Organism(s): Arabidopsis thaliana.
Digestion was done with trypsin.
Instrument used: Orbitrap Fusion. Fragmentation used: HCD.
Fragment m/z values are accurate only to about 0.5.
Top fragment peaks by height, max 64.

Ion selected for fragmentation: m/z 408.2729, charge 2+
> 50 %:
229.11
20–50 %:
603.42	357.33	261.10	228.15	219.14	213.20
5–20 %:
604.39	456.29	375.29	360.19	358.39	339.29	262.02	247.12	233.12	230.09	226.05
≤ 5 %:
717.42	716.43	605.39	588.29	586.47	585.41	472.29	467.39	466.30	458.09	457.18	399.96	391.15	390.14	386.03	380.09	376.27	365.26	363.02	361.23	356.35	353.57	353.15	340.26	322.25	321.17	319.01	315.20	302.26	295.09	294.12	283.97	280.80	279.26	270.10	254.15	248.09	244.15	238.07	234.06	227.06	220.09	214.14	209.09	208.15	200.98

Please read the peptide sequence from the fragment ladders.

Converting the precursor at m/z 408.2729 (2+) to neutral mass gives 814.531 Da.

y series, reading in from the C-terminus, initial value water plus a proton (19.018):
y2 229.11: +210.09 = possibly L/I + P
y3 357.33: +128.22 = K/Q
y4 456.29: +98.96 = V
y5 603.42: +147.13 = F
y6 716.43: +113.01 = L/I
From the last y ion to the whole peptide (MH+): 99.11 = V

b series read N-terminus first; origin at a proton (1.007):
b2 213.20: +212.19 = possibly D + P, or L/I + V
b3 360.19: +146.99 = F

Putting the steps together: VLFV(K/Q)[210.09 Da]. This is not a full sequence. Each L may be isoleucine.

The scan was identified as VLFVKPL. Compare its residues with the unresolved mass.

PL accounts for the 210.09 gap (calc. 210.137).
The whole peptide comes to 814.532 Da, against 814.531 measured.

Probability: 98%
Peaks accounted for: y2 = 229.11, y3 = 357.33, b2 = 213.20, y5 = 603.42, y3 iso1 = 358.39, b3 = 360.19, y4 = 456.29, y3-H2O = 339.29, y5 iso1 = 604.39, y6 = 716.43, y4 iso1 = 457.18, y5++ = 302.26, b3 iso1 = 361.23